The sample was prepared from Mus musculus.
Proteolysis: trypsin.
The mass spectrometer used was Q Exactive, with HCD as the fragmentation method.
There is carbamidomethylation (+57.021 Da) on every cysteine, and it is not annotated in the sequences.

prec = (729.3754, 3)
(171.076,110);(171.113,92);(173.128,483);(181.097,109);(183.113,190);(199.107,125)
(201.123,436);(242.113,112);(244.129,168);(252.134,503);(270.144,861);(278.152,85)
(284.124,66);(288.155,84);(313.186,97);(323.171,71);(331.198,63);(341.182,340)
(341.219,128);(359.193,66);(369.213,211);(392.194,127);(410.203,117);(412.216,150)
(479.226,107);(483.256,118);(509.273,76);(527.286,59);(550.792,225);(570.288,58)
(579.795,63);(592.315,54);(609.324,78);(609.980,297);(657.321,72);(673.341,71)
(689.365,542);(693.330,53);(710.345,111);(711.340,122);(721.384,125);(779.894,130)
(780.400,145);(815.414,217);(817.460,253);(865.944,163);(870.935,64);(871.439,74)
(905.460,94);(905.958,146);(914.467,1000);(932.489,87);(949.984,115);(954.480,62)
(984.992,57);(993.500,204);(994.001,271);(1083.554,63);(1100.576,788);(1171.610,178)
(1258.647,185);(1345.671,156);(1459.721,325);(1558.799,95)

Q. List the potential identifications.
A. VTSAPTAVNSSAPADKPLSNMK [0.99]

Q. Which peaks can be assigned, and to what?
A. y2 (278.152), y3 (392.194), y4 (479.226), y5 (592.315), y6 (689.365), y7 (817.460), y8 (932.489), y10 (1100.576), y10++ (550.792), y11 (1171.610), y12 (1258.647), y13 (1345.671), y13++ (673.341), y14 (1459.721), y15 (1558.799), y15++ (779.894), y16++ (815.414), y17++ (865.944), y18++ (914.467), y19++ (949.984), y20++ (993.500), b2 (201.123), b3 (288.155), b4 (359.193), y10-NH3 (1083.554), y18-H2O++ (905.460), y18-NH3++ (905.958), y20-NH3++ (984.992), b2-H2O (183.113), b3-H2O (270.144), b4-H2O (341.182), a2 (173.128), a4 (331.198), internal AV (171.113), internal PT-H2O (181.097), internal PT (199.107), internal DK (244.129), internal PAD (284.124), internal PTAV (369.213), internal PADK (412.216), internal PTAVN (483.256), internal PADKP (509.273), internal PTAVNS (570.288), y15++ M+1 (780.400), y20++ M+1 (994.001)

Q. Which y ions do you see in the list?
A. y2, y3, y4, y5, y6, y7, y8, y10, y11, y12, y13, y14, y15, y16, y17, y18, y19 and y20.

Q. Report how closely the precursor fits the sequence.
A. Error -0.2 ppm vs. calculated m/z 729.3756.